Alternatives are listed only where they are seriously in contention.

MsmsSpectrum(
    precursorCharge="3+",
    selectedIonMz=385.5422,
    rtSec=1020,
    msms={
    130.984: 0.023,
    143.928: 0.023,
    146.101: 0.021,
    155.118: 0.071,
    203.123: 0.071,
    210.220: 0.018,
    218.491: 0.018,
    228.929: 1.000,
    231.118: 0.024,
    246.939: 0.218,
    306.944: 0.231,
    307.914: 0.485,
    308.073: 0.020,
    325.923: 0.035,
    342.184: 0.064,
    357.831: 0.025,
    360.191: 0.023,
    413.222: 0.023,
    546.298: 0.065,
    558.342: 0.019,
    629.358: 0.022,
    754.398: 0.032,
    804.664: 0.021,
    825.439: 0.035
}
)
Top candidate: VMVAAHGNSLR, probability 0.90
Modifications: none; Formula: C48H83N17O14S; Calculated mass: 1153.6026 Da; Mass error: +1.9 ppm; Share of listed intensity explained: 12%; Backbone bonds with an ion: 5 of 10; Observed mass: 1153.605 Da; Stretches of unproven order: V1-M2, G7-R11
Ion assignments:
- 203.123: a2
- 231.118: b2
- 342.184: y6^2
- 413.222: y8^2
- 546.298: y5
- 754.398: y7
- 825.439: y8

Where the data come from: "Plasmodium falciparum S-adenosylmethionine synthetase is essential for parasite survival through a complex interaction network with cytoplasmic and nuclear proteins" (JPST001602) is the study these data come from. Sample details: organism: Plasmodium falciparum; strain: NF54; extract: streptavidin pull-down of biotinylated proteins; method: nanoLC-MS/MS Orbitrap Exploris 480 DDA positive mode. Digested with trypsin. Fragmentation was done with HCD.